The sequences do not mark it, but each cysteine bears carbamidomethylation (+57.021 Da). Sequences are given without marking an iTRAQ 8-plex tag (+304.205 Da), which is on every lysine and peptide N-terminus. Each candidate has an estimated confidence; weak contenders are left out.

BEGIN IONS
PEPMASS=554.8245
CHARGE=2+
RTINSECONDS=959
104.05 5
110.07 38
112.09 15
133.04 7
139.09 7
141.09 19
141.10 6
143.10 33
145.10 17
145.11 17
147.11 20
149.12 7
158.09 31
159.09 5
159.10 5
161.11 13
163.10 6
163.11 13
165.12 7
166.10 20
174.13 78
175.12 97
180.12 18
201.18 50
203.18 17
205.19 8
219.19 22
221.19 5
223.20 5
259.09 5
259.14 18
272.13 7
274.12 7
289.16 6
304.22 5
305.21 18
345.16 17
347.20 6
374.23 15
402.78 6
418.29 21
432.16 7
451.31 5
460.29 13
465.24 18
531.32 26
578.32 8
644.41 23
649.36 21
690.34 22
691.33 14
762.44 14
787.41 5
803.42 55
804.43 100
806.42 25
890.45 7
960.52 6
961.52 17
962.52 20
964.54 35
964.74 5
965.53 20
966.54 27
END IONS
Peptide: CLALATR
Certainty: 98%
Modified residues: only the fixed ones
Theoretical neutral mass: 1107.6377 Da
Bonds covered: 5 of 6
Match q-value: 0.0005
Measured neutral mass: 1107.634 Da
Fragment assignments: imm. R-NH3 at 112.09, imm. C(cam) at 133.04, y1-NH3 at 158.09, y1 at 175.12, y2-NH3 at 259.14, y3 at 347.20, y4 at 460.29, b1 at 465.24, y5 at 531.32, b2 at 578.32, y6 at 644.41, b3 at 649.36, b4 at 762.44

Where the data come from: The digest was prepared with trypsin. MS instrument: Q Exactive.